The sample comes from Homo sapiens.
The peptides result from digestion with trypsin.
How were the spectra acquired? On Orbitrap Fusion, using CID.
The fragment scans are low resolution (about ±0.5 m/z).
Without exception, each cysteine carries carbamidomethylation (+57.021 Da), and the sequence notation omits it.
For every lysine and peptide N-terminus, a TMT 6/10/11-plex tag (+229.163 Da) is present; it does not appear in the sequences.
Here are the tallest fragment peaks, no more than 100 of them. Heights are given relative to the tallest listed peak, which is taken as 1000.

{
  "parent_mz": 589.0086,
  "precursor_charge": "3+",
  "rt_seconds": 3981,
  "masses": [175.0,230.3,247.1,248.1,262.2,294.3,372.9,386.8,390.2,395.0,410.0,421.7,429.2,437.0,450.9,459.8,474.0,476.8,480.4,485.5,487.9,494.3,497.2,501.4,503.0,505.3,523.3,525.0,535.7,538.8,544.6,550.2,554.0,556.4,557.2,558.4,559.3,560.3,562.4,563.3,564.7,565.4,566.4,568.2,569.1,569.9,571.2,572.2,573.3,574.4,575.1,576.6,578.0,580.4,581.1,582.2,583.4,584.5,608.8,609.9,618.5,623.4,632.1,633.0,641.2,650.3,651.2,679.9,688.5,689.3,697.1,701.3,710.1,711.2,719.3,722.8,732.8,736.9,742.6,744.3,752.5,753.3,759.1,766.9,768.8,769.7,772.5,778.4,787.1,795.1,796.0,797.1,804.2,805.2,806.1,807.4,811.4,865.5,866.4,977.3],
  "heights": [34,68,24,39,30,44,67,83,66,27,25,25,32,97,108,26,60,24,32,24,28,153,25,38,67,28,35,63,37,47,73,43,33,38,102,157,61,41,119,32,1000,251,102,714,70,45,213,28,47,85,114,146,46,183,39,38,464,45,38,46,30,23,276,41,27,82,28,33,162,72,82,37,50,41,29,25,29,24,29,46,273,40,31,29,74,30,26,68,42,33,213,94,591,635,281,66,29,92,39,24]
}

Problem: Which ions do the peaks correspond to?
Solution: 175.0 = y1, 262.2 = y2, 386.8 = b3^2, 390.2 = y3, 450.9 = b4^2, 494.3 = b5^2, 558.4 = b6^2, 583.4 = p-H2O^3, 632.1 = b7^2, 650.3 = y5, 651.2 = y5 iso1, 688.5 = b8^2, 752.5 = b9^2, 772.5 = b3, 778.4 = y6, 796.0 = b10^2, 865.5 = y7, 866.4 = y7 iso1

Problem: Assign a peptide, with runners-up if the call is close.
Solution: {"KGQQSQFLQSR": 0.99}

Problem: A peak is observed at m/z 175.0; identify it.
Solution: What appears at m/z 175.0 is y1, namely the last residue (R), charge 1+.